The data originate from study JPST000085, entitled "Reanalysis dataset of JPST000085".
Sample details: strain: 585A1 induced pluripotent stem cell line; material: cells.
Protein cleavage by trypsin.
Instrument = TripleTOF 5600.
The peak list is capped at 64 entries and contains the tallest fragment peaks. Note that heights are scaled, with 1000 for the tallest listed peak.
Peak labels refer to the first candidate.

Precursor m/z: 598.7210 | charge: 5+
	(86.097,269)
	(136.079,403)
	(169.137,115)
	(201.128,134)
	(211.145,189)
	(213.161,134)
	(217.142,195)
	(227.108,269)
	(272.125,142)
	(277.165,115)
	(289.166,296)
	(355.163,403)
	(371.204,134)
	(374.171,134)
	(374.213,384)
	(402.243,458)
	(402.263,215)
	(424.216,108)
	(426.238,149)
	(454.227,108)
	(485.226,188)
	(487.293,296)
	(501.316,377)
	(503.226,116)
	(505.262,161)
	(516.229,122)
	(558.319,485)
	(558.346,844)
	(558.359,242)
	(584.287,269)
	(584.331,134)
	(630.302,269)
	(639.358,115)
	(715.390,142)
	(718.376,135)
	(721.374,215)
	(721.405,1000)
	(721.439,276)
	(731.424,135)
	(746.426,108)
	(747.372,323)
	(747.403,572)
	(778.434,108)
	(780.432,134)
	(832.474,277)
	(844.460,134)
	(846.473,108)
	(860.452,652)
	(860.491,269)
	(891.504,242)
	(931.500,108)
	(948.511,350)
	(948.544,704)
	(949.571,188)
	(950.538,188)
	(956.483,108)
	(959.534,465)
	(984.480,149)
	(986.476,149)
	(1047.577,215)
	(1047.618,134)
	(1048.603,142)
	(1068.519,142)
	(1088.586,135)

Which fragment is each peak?
y2 (289.166), y3 (402.243), y4 (501.316), y5 (558.346), y6 (721.405), y8 (891.504), y9 (948.511), y10 (1047.577), b3 (374.171), b6 (747.372), b7 (860.452), b8 (959.534), b9 (1088.586), y9-17 (931.500), int(PEQ) (355.163), int(PEQV) (454.227), int(PIYL) (487.293), int(YLVE) (505.262), L/I immonium (86.097), Y immonium (136.079)

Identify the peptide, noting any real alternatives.
- LMEPIYLVEIQC[Carbamidomethyl]PEQVVGGIYGVLNR (99%)

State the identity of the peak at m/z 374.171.
m/z 374.171: b3, the first 3 residues (LME), charge 1+.